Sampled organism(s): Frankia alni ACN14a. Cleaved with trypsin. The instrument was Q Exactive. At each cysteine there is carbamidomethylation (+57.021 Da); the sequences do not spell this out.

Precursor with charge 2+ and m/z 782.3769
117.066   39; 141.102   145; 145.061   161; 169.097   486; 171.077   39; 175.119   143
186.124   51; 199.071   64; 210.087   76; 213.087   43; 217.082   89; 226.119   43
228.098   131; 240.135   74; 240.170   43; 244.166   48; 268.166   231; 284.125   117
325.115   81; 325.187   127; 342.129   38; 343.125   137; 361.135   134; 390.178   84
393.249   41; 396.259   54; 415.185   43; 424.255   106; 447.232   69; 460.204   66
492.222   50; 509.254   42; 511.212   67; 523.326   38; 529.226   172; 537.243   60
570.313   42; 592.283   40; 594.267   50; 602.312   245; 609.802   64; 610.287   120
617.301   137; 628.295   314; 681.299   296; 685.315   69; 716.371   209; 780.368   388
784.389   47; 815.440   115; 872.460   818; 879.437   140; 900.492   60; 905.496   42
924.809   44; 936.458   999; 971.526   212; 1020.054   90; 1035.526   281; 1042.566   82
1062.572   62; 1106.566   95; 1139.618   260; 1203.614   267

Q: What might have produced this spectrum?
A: GSTDPAVGVVSM(ox)SGGAR
Confidence: 0.99

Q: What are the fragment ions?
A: a2 117.066; int PA-CO 141.102; b2 145.061; int PA 169.097; y1 175.119; int TD-H2O 199.071; int DP 213.087; int TD 217.082; b3-H2O 228.098; int PAV 268.166; int DPA 284.125; int PAVG 325.187; b4-H2O 343.125; b4 361.135; int PAVGV 424.255; y5 447.232; b6-H2O 511.212; int PAVGVV 523.326; b6 529.226; y13-CH4SO^2+ 570.313; y6 594.267; y13^2+ 602.312; b7-H2O 610.287; y7-CH4SO 617.301; b7 628.295; y7 681.299; b8 685.315; y8-CH4SO 716.371; y8 780.368; b9 784.389; y9-CH4SO 815.440; y10-CH4SO 872.460; y9 879.437; y10 936.458; y11-CH4SO 971.526; y11 1035.526; y12-CH4SO 1042.566; y12 1106.566; y13-CH4SO 1139.618; y13 1203.614